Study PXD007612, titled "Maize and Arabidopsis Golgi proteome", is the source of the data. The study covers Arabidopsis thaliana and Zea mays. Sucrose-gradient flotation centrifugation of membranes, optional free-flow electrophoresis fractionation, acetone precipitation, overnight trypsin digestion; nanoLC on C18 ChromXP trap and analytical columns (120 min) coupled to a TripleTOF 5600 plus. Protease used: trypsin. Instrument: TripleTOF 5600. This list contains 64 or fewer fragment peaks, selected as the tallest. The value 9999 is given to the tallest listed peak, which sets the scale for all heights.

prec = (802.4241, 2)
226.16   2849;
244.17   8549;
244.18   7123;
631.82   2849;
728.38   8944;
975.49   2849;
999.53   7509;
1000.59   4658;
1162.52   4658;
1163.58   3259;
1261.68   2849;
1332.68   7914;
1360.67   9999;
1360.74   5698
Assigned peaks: 244.17: y2, 728.38: b6, 1162.52: b10, 1360.67: b12, 226.16: y2-18, 1332.68: a12
Top hit: VREDVEVGDYVVPK
Confidence: 60%
Next best: something unlisted (40%)
Neutral mass: 1602.834 Da